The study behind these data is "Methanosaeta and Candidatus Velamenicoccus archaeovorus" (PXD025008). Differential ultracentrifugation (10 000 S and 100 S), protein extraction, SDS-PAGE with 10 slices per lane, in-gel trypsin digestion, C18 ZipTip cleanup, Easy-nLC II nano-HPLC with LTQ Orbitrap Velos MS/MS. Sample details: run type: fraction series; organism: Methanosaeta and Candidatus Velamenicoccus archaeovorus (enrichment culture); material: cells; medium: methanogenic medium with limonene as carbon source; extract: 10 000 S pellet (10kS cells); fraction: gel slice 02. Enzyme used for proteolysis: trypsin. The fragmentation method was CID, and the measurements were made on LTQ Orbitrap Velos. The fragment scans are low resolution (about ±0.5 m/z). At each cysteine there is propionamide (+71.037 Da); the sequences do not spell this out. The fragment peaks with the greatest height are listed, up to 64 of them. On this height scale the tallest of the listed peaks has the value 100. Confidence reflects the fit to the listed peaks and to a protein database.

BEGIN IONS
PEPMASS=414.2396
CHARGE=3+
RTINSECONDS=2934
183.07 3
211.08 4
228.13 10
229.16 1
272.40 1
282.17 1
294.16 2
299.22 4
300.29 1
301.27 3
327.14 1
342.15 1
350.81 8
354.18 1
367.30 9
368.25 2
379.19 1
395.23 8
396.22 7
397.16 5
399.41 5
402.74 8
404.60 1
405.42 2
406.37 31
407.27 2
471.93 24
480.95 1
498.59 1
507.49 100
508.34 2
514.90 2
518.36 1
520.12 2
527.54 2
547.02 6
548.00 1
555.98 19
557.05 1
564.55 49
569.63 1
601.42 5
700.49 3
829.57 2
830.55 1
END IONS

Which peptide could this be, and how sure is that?
LNALEVGHIFK (prob. 0.99)

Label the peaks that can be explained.
mz,ion
294.16,y2
601.42,y5
301.27,y5(2+)
700.49,y6
350.81,y6(2+)
829.57,y7
471.93,y8(2+)
507.49,y9(2+)
564.55,y10(2+)
228.13,b2
299.22,b3
406.37,y7-H2O(2+)
211.08,b2-NH3
395.23,b4-NH3
830.55,y7+i

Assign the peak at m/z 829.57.
The peak at m/z 829.57 is y7: the last 7 residues (EVGHIFK), charge 1+.

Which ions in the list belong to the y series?
y2, y5, y6, y7, y8, y9 and y10.

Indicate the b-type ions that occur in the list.
b2 and b3.

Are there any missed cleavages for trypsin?
No, none.